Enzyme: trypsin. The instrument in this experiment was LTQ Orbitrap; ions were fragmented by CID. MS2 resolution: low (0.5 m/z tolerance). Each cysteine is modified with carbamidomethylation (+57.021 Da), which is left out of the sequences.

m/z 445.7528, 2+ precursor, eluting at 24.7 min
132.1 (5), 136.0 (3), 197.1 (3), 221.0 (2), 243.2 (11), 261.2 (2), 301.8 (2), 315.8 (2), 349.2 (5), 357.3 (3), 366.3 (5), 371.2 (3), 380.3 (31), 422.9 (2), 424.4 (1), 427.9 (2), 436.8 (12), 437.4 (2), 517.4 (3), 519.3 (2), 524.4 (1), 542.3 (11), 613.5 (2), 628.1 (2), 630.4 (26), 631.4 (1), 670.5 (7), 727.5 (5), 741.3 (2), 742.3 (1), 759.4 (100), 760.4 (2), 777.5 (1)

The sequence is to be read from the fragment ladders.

The precursor, m/z 445.7528 with charge state 2+, has neutral mass 889.491 Da.

y ions: C-terminus first, starting mass water plus a proton (19.018):
y1 132.1: +113.1 = L/I
y2 261.2: +129.1 = E
y? 542.3: +281.1 = a stretch of undetermined residues
y? 670.5: +128.2 = K/Q
y? 727.5: +57.0 = G
MH+ minus the last y ion: 163.0 = Y

Starting from a proton (1.007), the b series reads from the N-terminus:
b? 349.2: +348.2 = a stretch of undetermined residues
b? 517.4: +168.2 = perhaps A + P (order unknown)
b? 630.4: +113.0 = L/I
b? 759.4: +129.0 = E
From the final b ion to the full peptide (MH+, water subtracted): 113.1 = L/I

What the steps support is YG(K/Q)<168.2>LEL; they leave the rest open. L stands for leucine or isoleucine, which have the same mass.

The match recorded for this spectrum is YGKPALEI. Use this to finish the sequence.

168.2 = PA (calculated 168.090)
The whole peptide comes to 889.491 Da, against 889.491 measured.

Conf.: almost certain, 99%
Fragment assignments:
  759.4 b7
  380.3 b7++
  630.4 b6
  436.8 p-H2O++
  243.2 y2-H2O
  542.3 y5
  670.5 y6
  349.2 b3
  727.5 y7
  132.1 y1
  517.4 b5
  357.3 y3-NH3
  261.2 y2
  315.8 b6++
  760.4 b7 M+1
  631.4 b6 M+1